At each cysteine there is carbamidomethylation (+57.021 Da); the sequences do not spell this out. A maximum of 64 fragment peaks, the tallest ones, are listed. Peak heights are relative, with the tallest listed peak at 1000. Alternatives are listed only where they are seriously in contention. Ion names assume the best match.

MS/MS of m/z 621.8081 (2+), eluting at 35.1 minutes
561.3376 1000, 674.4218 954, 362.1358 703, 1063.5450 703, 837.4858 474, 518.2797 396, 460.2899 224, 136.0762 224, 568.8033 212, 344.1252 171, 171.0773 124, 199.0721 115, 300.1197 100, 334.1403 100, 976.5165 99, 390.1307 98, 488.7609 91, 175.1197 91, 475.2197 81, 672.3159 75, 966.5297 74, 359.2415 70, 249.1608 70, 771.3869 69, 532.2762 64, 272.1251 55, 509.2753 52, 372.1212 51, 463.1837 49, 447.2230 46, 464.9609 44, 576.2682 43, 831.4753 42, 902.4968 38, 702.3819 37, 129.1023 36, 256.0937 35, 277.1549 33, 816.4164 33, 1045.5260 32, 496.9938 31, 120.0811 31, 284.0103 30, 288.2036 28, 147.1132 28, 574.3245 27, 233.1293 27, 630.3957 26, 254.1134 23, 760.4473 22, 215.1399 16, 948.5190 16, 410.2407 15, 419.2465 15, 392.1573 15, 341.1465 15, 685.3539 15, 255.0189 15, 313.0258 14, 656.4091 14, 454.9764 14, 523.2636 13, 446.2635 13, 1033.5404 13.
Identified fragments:
* 136.0762 = imm(Y)
* 175.1197 = y1
* 215.1399 = int. IT
* 249.1608 = int. YI-28
* 277.1549 = int. YI
* 288.2036 = y2
* 359.2415 = y3
* 410.2407 = y7-18^2+
* 419.2465 = y7^2+
* 460.2899 = y4
* 518.2797 = y9-18^2+
* 561.3376 = y5
* 656.4091 = y6-18
* 674.4218 = y6
* 837.4858 = y7
* 948.5190 = y8-18
* 966.5297 = y8
Best match: (+42.01)-M(+15.99)SEYITTALR - confident, 99%
Modifications: acetylation on the N-terminus and oxidation on M1
Molecular formula: C53H87N13O19S
Precursor mass error: +4.4 ppm
Share of listed intensity explained: 50%
Bond coverage: 8 of 9
Protein: RUN domain-containing protein 3A (RUNDC3A, Q59EK9)
Residues: 138-147
Taxon: Homo sapiens

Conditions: Organism: Homo sapiens. Digestion: trypsin. These are HCD spectra.